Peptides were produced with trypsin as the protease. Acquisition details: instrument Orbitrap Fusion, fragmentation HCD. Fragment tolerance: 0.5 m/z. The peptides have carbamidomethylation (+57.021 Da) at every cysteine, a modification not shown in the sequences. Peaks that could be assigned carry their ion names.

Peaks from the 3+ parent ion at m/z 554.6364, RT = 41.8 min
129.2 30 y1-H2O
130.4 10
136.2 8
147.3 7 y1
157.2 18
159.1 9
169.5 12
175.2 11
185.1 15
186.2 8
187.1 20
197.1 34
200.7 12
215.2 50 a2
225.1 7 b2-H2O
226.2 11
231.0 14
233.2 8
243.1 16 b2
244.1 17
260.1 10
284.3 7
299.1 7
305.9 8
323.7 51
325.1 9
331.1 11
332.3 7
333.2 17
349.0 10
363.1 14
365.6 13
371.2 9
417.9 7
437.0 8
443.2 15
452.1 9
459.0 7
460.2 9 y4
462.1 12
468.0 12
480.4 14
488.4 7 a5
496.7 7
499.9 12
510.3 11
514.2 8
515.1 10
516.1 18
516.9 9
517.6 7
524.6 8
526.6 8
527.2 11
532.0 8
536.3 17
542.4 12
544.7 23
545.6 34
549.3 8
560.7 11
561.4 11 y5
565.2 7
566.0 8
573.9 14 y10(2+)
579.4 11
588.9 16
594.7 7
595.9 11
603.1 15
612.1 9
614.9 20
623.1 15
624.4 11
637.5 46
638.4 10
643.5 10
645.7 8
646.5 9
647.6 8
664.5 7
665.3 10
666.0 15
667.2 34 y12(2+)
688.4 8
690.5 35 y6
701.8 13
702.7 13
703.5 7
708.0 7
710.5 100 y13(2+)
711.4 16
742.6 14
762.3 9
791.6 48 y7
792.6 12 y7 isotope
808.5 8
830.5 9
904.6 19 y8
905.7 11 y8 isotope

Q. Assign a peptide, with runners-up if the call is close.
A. EISSVNKITETEALK - very high, 99%

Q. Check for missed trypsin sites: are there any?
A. 1 altogether: after K7.

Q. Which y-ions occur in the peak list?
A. y1, y4, y5, y6, y7, y8, y10, y12 and y13.

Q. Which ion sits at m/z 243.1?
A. The identity of the m/z 243.1 peak is b2: the first 2 residues (EI), charge 1+.

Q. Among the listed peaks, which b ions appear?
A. b2.